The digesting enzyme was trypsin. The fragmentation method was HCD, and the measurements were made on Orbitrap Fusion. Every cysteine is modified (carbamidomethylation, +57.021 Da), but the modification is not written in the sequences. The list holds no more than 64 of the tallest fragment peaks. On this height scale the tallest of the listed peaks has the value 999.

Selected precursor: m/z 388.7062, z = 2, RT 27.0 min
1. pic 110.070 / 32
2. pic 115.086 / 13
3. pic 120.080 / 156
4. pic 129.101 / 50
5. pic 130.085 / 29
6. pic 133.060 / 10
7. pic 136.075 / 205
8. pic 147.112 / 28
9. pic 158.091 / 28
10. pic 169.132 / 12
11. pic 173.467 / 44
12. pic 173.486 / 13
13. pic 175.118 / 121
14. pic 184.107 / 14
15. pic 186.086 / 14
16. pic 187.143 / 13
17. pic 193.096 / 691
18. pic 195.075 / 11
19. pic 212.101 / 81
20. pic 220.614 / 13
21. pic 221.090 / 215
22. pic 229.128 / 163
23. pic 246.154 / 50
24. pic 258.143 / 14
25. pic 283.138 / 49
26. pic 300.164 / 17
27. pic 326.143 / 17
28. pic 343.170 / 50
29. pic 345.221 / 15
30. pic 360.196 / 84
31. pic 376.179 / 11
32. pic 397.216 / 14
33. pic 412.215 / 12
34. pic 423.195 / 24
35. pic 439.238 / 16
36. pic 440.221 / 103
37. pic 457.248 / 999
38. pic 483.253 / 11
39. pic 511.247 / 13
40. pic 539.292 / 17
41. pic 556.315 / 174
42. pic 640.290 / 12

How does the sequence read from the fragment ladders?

For precursor m/z 388.7062 and charge 2+: neutral mass 775.398 Da.

y series | from C-terminus | start H2O + H+ (19.018):
y1 175.118: +156.100 = R
y2 246.154: +71.036 = A
y3 360.196: +114.042 = N
y4 457.248: +97.052 = P
y5 556.315: +99.067 = V
From the final y ion to the full peptide (MH+): 220.09 = possibly G + Y

So far the sequence reads (220.09 Da)VPNAR, with masses in place of the unread parts.

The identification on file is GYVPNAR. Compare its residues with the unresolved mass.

GY accounts for the 220.09 gap (calc. 220.085).
Peptide mass: 775.398 Da (calculated).

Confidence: 99%
Fragment assignments: 136.075 is Imm-Y; 158.091 is y1-NH3; 175.118 is y1; 184.107 is int(PN-CO); 186.086 is int(NA); 193.096 is a2; 212.101 is int(PN); 220.614 is y4-NH3++; 221.090 is b2; 229.128 is y4++; 246.154 is y2; 283.138 is int(PNA); 343.170 is y3-NH3; 360.196 is y3; 439.238 is y4-H2O; 440.221 is y4-NH3; 457.248 is y4; 539.292 is y5-NH3; 556.315 is y5